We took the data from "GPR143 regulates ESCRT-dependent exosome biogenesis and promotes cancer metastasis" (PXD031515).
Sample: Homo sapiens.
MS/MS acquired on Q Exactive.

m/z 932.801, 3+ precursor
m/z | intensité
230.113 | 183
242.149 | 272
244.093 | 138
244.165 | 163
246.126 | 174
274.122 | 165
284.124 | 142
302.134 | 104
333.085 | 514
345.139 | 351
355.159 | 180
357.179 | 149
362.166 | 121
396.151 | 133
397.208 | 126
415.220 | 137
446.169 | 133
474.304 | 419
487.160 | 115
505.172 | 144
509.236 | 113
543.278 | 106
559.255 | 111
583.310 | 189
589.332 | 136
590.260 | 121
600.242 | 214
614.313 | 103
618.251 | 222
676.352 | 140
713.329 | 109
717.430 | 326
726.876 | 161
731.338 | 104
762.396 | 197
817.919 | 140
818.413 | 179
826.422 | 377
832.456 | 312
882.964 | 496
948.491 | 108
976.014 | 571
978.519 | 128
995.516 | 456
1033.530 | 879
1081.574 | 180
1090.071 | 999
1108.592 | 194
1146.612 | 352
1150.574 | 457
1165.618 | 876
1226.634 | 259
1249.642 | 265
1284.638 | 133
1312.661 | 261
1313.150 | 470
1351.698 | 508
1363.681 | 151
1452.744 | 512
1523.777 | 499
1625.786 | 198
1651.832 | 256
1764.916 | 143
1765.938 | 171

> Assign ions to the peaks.
y4 = 474.304 | y5 = 589.332 | y6 = 717.430 | y7 = 832.456 | y8 = 995.516 | y9 = 1108.592 | y10 = 1165.618 | y10++ = 583.310 | y11 = 1351.698 | y11++ = 676.352 | y12 = 1452.744 | y12++ = 726.876 | y13 = 1523.777 | y13++ = 762.396 | y14 = 1651.832 | y14++ = 826.422 | y15 = 1764.916 | y15++ = 882.964 | y17++ = 976.014 | y18++ = 1033.530 | y19++ = 1090.071 | y20++ = 1146.612 | y21++ = 1226.634 | y23++ = 1312.661 | b3 = 230.113 | b4 = 345.139 | b5 = 505.172 | b6 = 618.251 | b7 = 731.338 | y14-NH3++ = 817.919 | b5-H2O = 487.160 | b6-H2O = 600.242 | b7-H2O = 713.329 | a6 = 590.260 | int(LQ) = 242.149 | int(AGD) = 244.093 | int(C[+57.0215]L-CO) = 246.126 | int(C[+57.0215]L) = 274.122 | int(DSV-H2O) = 284.124 | int(DSV) = 302.134 | int(GDC[+57.0215]) = 333.085 | int(LDSV) = 415.220 | int(GDC[+57.0215]L) = 446.169 | y14-NH3++ M+1 = 818.413 | y23++ M+1 = 1313.150 | y15 M+1 = 1765.938

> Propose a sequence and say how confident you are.
TAGDC[+57.0215]LLDSVLQATWGIYDKDSVLR
Conf.: 99%
Not ruled out: none close

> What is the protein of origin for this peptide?
Ubiquitin thioesterase ZRANB1 (ZRANB1, Q9UGI0), residues 439 to 463.

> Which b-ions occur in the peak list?
b3, b4, b5, b6 and b7.